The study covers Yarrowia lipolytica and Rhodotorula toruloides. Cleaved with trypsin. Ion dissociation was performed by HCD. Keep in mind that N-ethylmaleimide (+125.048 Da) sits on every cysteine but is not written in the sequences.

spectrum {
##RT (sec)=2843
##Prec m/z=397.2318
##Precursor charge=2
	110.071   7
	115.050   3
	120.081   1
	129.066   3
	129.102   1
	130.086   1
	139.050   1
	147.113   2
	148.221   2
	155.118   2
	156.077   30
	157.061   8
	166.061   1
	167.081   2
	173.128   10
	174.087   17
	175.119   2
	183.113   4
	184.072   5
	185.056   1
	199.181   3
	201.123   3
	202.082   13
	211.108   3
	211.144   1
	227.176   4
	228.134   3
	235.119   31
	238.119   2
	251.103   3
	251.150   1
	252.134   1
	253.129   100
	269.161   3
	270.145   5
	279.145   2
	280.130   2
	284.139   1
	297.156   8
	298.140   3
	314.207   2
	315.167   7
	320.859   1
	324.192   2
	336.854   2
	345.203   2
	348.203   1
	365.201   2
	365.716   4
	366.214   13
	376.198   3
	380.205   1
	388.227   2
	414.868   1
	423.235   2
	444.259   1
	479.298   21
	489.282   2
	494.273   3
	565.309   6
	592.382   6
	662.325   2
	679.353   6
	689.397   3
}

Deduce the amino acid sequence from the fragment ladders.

Precursor m/z 397.2318 at 2+ works out to 792.449 Da neutral mass.

Here is the y series, read from the C-terminus and starting from water plus a proton (19.018):
y1 156.077: +137.059 = H
y2 253.129: +97.052 = P
y3 366.214: +113.085 = L/I
y4 479.298: +113.084 = L/I
y5 592.382: +113.084 = L/I
Delta mass, final y ion to intact peptide (MH+): 201.07 = a gap that fits N + S (order open)

b series, read from the N-terminus, beginning at a proton (1.007):
b2 202.082: +201.075 = a gap that fits N + S (order open)
b3 315.167: +113.085 = L/I

Combined: <201.075>LLLPH. These steps give only the mass of each gap. L is written for L/I.

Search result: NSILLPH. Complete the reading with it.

201.075 Da is NS, whose residues add up to 201.075.
The peptide's calculated mass is 792.449 Da.

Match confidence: very strong
Labelled peaks:
- Imm-H, 110.071
- y_1, 156.077
- int SI-CO, 173.128
- a_2, 174.087
- int SI-H2O, 183.113
- b_2-H2O, 184.072
- b_2-NH3, 185.056
- int IL-CO, 199.181
- int SI, 201.123
- b_2, 202.082
- int LP, 211.144
- int IL, 227.176
- y_2-H2O, 235.119
- y_2, 253.129
- b_3-H2O, 297.156
- b_3-NH3, 298.140
- int SIL, 314.207
- b_3, 315.167
- y_3-H2O, 348.203
- y_3, 366.214
- parent-H2O(2+), 388.227
- y_4, 479.298
- y_5, 592.382